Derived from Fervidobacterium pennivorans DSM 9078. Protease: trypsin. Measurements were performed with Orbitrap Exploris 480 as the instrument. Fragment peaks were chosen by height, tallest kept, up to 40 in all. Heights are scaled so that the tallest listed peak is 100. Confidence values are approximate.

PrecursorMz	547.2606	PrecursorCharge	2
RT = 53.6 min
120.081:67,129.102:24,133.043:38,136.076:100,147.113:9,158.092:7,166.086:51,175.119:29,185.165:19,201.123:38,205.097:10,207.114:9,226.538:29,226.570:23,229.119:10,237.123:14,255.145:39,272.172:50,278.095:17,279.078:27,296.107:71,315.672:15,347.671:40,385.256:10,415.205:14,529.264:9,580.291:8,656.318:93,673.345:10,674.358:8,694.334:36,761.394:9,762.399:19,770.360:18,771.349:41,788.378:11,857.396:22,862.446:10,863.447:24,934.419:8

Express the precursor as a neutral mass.
Multiplying (m/z − 1.00728) by 2 gives a neutral mass of 1092.507 Da.

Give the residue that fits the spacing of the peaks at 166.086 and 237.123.
Taking the difference yields 71.037, in agreement with alanine (A), residue mass 71.037.

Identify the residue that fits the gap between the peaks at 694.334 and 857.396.
Observed 163.062, residue mass 163.063, matched to tyrosine (Y).

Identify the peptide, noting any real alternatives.
M(ox)PVHVNYAF (fairly confident)

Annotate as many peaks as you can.
136.08 = immonium Y, 120.08 = immonium F, 166.09 = y1+, 347.67 = b6++, 694.33 = b6+, 857.40 = b7+, 237.12 = y2+, 580.29 = b5+

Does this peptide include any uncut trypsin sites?
It has none.